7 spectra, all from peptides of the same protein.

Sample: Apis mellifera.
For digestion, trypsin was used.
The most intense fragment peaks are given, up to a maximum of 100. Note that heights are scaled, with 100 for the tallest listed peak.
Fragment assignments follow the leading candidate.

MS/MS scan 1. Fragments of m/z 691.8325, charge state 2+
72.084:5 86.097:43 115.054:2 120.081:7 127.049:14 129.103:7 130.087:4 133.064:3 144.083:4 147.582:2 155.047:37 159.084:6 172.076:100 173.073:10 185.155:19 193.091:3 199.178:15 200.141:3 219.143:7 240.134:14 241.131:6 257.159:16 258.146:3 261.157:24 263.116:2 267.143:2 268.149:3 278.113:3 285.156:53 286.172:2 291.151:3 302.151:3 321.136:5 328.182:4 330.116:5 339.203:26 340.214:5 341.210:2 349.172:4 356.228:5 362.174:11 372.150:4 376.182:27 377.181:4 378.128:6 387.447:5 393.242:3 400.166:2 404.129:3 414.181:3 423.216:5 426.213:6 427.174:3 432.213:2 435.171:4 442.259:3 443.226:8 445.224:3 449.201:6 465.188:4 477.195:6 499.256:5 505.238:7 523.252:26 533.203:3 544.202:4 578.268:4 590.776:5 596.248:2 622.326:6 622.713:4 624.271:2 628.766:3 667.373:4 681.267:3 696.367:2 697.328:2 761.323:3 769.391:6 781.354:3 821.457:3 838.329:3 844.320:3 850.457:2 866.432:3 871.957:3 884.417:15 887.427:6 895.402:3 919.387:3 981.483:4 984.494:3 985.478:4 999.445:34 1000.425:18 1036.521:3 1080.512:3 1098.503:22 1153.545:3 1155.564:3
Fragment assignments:
m/z 86.10: immonium L/I
m/z 120.08: immonium F
m/z 129.10: y1-H2O
m/z 130.09: y1-NH3
m/z 155.05: b2-NH3
m/z 172.08: b2
m/z 257.16: a3
m/z 261.16: y3
m/z 267.14: b3-H2O
m/z 285.16: b3
m/z 328.18: int. LVD
m/z 362.17: int. DFV
m/z 376.18: y4
m/z 377.18: y4 isotope
m/z 378.13: int. DDF
m/z 477.20: int. VDDF
m/z 499.26: b5
m/z 505.24: y5-H2O
m/z 523.25: y5
m/z 622.33: y6
m/z 769.39: y7
m/z 884.42: y8
m/z 999.45: y9
m/z 1080.51: y10-H2O
m/z 1098.50: y10
Potential peptides: {"GNLVDDFVFDGGK": "99%"}

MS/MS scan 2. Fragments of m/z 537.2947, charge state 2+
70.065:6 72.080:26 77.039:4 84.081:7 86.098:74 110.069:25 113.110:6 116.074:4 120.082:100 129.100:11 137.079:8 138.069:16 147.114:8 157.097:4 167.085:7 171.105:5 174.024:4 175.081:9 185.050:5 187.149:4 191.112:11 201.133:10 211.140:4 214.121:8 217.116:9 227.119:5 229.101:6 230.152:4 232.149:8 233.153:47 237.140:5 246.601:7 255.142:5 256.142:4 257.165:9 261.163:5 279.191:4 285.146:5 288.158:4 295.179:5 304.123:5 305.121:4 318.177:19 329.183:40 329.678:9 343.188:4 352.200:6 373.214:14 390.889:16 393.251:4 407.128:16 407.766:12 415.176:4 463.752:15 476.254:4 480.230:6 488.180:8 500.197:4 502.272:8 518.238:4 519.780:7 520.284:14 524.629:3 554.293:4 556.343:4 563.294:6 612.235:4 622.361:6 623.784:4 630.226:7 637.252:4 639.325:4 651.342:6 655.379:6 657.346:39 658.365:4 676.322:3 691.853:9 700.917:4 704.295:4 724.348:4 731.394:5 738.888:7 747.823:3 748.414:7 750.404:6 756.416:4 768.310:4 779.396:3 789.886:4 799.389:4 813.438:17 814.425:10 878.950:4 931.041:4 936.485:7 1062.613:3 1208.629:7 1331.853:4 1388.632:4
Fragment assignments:
m/z 70.07: immonium P
m/z 72.08: immonium V
m/z 86.10: immonium L/I
m/z 110.07: immonium H
m/z 120.08: immonium F
m/z 129.10: int. GV-CO
m/z 157.10: int. GV
m/z 255.14: y2-NH3
m/z 261.16: b2
m/z 318.18: b3
m/z 329.18: y5^2+
m/z 329.68: y5^2+ isotope
m/z 373.21: y3
m/z 463.75: y8^2+
m/z 502.27: y4-H2O
m/z 520.28: y4
m/z 554.29: b5
m/z 639.33: y5-H2O
m/z 657.35: y5
m/z 756.42: y6
m/z 813.44: y7
Potential peptides: {"FLGVHFTPR": "99%"}

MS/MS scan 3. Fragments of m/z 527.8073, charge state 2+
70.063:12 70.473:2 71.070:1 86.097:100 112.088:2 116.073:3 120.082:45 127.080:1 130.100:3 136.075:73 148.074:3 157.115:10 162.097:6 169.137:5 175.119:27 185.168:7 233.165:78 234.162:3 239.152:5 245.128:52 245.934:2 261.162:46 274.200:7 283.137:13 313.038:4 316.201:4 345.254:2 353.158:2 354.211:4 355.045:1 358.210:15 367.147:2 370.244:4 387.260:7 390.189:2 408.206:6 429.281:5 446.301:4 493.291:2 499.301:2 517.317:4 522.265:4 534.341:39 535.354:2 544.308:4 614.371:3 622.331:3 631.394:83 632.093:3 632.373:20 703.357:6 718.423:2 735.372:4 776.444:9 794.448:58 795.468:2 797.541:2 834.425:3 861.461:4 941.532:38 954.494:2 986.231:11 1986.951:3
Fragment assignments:
m/z 70.06: immonium P
m/z 86.10: immonium L/I
m/z 112.09: immonium R-NH3
m/z 120.08: immonium F
m/z 136.08: immonium Y
m/z 175.12: y1
m/z 233.17: a2
m/z 245.13: int. PF
m/z 261.16: b2
m/z 316.20: y5^2+
m/z 358.21: int. PFI
m/z 370.24: y3-NH3
m/z 517.32: y4-NH3
m/z 534.34: y4
m/z 614.37: y5-NH3
m/z 631.39: y5
m/z 794.45: y6
m/z 941.53: y7
Potential peptides: {"IFYPFIVR": "99%"}

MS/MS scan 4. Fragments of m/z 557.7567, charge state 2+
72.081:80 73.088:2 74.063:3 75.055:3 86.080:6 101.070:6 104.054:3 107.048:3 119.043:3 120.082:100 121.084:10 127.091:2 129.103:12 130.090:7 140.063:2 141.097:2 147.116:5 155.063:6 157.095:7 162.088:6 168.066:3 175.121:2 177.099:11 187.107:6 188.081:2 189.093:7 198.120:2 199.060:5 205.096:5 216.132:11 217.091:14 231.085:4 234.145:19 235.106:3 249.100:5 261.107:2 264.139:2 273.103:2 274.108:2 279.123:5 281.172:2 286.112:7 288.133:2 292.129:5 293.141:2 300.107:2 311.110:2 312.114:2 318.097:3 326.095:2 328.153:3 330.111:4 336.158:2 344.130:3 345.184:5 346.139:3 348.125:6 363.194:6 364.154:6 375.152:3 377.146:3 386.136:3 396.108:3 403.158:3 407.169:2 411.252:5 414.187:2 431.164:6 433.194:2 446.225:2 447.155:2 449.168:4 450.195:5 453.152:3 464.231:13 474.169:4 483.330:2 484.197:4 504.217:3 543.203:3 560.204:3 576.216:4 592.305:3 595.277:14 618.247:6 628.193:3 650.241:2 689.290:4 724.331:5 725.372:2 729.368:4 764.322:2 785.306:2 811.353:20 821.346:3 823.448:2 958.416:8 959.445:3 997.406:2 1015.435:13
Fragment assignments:
m/z 72.08: immonium V
m/z 104.05: immonium M
m/z 120.08: immonium F
m/z 121.08: immonium F isotope
m/z 129.10: a2
m/z 130.09: y1-NH3
m/z 147.12: y1
m/z 157.10: b2
m/z 177.10: int. GF-CO
m/z 205.10: int. GF
m/z 216.13: y2-H2O
m/z 234.15: y2
m/z 235.11: int. FS
m/z 292.13: int. GFS
m/z 330.11: int. SEM-H2O
m/z 345.18: y3-H2O
m/z 346.14: int. FSE-H2O
m/z 348.13: int. SEM
m/z 363.19: y3
m/z 364.15: int. FSE
m/z 446.23: y4-H2O
m/z 449.17: int. SEMT
m/z 464.23: y4
m/z 595.28: y5
m/z 724.33: y6
m/z 811.35: y7
m/z 958.42: y8
m/z 997.41: y9-H2O
m/z 1015.44: y9
Potential peptides: {"VGFSEMTESK": "99%"}

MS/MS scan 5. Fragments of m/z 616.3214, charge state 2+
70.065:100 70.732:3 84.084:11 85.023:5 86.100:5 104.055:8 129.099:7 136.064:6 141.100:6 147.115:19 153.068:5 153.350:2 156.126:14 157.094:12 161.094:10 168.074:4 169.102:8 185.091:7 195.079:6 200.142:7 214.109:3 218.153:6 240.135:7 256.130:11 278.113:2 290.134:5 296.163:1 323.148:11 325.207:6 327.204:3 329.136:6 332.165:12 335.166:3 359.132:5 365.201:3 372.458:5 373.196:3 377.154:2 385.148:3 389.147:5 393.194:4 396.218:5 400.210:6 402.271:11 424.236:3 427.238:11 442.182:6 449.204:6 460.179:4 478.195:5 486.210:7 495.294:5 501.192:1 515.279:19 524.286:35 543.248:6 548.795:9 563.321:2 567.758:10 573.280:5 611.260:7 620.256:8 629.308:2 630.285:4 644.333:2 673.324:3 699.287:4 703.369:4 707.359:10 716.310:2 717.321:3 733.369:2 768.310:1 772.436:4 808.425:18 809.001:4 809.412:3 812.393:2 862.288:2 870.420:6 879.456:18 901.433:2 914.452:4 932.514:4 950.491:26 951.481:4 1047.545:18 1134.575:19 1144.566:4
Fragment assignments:
m/z 70.07: immonium P
m/z 104.06: immonium M
m/z 129.10: y1-H2O
m/z 147.12: y1
m/z 157.09: a2
m/z 185.09: b2
m/z 200.14: y2-H2O
m/z 218.15: y2
m/z 240.14: int. PAA
m/z 256.13: int. SPA
m/z 335.17: b4-H2O
m/z 377.15: int. SSMA
m/z 396.22: a5
m/z 402.27: y4
m/z 424.24: b5
m/z 515.28: y11-H2O^2+
m/z 524.29: y11^2+
m/z 707.36: y7
m/z 808.43: y8
m/z 812.39: b9-H2O
m/z 879.46: y9
m/z 901.43: b10
m/z 932.51: y10-H2O
m/z 950.49: y10
m/z 951.48: y10 isotope
m/z 1047.55: y11
m/z 1134.58: y12
Potential peptides: {"PSPAATSSMAIAK": "99%"}

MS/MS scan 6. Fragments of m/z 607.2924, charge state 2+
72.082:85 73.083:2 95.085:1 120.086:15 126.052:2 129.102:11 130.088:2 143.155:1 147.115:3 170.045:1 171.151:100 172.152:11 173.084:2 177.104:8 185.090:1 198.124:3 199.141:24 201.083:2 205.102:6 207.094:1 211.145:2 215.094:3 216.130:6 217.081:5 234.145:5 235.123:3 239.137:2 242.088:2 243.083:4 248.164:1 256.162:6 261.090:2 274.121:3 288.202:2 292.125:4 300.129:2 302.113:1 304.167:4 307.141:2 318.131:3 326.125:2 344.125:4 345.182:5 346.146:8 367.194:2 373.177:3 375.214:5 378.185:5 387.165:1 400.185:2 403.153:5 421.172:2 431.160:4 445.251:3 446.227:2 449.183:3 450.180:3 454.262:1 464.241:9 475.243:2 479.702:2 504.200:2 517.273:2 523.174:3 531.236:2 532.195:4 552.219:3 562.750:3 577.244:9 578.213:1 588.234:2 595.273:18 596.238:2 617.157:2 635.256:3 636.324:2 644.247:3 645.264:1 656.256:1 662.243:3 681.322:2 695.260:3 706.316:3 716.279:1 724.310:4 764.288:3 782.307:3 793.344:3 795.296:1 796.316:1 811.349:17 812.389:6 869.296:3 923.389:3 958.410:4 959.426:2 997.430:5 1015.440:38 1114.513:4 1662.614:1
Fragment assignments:
m/z 72.08: immonium V
m/z 73.08: immonium V isotope
m/z 129.10: y1-H2O
m/z 130.09: y1-NH3
m/z 147.12: y1
m/z 171.15: a2
m/z 172.15: a2 isotope
m/z 199.14: b2
m/z 216.13: y2-H2O
m/z 217.08: int. SE
m/z 234.15: y2
m/z 243.08: int. EM-H2O
m/z 256.16: b3
m/z 261.09: int. EM
m/z 274.12: int. GFS-H2O
m/z 292.13: int. GFS
m/z 304.17: int. VGF
m/z 318.13: int. TES
m/z 345.18: y3-H2O
m/z 421.17: int. GFSE
m/z 446.23: y4-H2O
m/z 464.24: y4
m/z 479.70: y8^2+
m/z 577.24: y5-H2O
m/z 595.27: y5
m/z 706.32: y6-H2O
m/z 724.31: y6
m/z 793.34: y7-H2O
m/z 811.35: y7
m/z 958.41: y8
m/z 959.43: y8 isotope
m/z 997.43: y9-H2O
m/z 1015.44: y9
m/z 1114.51: y10
Potential peptides: {"VVGFSEMTESK": "99%"}

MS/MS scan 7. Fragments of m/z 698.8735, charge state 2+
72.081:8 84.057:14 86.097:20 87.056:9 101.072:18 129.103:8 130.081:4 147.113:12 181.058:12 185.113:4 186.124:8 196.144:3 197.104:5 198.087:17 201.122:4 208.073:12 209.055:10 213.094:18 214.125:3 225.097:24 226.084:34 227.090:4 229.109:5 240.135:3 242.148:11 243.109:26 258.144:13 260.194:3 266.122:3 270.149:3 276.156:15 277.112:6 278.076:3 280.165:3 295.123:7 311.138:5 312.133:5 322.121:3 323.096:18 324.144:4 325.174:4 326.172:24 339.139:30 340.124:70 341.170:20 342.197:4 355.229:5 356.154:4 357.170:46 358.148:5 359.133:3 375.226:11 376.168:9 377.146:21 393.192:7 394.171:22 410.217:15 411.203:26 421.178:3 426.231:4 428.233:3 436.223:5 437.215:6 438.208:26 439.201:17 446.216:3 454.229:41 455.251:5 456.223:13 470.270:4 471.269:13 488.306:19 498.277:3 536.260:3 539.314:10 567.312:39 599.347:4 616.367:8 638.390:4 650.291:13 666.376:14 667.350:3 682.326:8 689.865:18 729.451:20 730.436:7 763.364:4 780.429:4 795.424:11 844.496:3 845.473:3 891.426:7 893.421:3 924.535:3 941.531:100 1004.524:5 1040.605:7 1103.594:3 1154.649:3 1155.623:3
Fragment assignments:
m/z 72.08: immonium V
m/z 86.10: immonium L/I
m/z 87.06: immonium N
m/z 101.07: a1
m/z 129.10: y1-H2O
m/z 147.11: y1
m/z 225.10: b2-H2O
m/z 226.08: b2-NH3
m/z 227.09: b2-NH3 isotope
m/z 242.15: int. IQ
m/z 243.11: b2
m/z 258.14: y2-H2O
m/z 276.16: y2
m/z 326.17: int. PDI
m/z 339.14: b3-H2O
m/z 340.12: b3-NH3
m/z 355.23: int. IQI
m/z 375.23: y3
m/z 428.23: a4
m/z 438.21: b4-H2O
m/z 439.20: b4-NH3
m/z 454.23: int. PDIQ
m/z 456.22: b4
m/z 470.27: int. DIQI
m/z 471.27: y8^2+
m/z 488.31: y4
m/z 567.31: int. PDIQI
m/z 599.35: y5-NH3
m/z 616.37: y5
m/z 650.29: b6-H2O
m/z 666.38: int. PDIQIV
m/z 689.87: precursor-H2O^2+
m/z 729.45: y6
m/z 763.36: b7-H2O
m/z 891.43: b8-H2O
m/z 941.53: y8
m/z 1004.52: b9-H2O
m/z 1040.61: y9
m/z 1103.59: b10-H2O
m/z 1154.65: y10
Potential peptides: {"QNNVPDIQIVEK": "99%"}

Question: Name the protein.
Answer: L-2-hydroxyglutarate dehydrogenase, mitochondrial (410999, A0A7M7GZX1).

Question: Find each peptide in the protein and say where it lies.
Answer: QNNVPDIQIVEK (153-164), VVGFSEMTESK (214-224), VGFSEMTESK (215-224), FLGVHFTPR (301-309), IFYPFIVR (367-374), GNLVDDFVFDGGK (404-416), PSPAATSSMAIAK (430-442).

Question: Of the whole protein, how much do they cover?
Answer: The peptides include 66 of the 454 residues of the protein (15%).